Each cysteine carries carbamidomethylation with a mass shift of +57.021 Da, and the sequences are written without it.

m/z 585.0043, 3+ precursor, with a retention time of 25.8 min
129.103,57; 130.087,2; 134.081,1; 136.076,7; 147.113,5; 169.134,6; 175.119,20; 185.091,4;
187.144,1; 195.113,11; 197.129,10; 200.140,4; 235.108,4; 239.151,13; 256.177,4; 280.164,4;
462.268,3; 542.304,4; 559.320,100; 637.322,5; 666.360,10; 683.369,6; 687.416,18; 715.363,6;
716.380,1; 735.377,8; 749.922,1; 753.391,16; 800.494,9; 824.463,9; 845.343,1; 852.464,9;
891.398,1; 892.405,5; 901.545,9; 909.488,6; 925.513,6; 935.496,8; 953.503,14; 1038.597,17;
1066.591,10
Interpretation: VRPPSESVTLKPSVTR (99%)
Formula: C76H133N23O24 | Calculated mass: 1751.9894 Da | Precursor error: +1.0 ppm | Intensity explained: 69% | Protein match: Phosphatidylinositol 4-phosphate 5-kinase (LMXM_05_1080, E9AKL5) | Position in protein: 517-532 | Organism: Leishmania mexicana
Annotation:
y1 +R: 175.119
y4 +SVT: 462.268
y5 +P: 559.320
y5++: 280.164
y6 +K: 687.416
y7 +L: 800.494
y8 +T: 901.545
b2 +VR: 256.177
b6: 666.360
b7 +S: 753.391
b8 +V: 852.464
b9 +T: 953.503
b10 +L: 1066.591
b2-NH3: 239.151
b7-H2O: 735.377
b9-H2O: 935.496
a8: 824.463
a9: 925.513
a10: 1038.597
PS internal: 185.091
PP internal: 195.113

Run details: The sample was taken from Leishmania mexicana MHOM/GT/2001/U1103. Recorded for this sample: run type: fraction series; time: promastigote stage; material: deflagellated cell bodies; extract: detergent-soluble (1% octylglucoside supernatant); fraction: gel slice 3. Enzyme: trypsin. MS instrument: Q Exactive.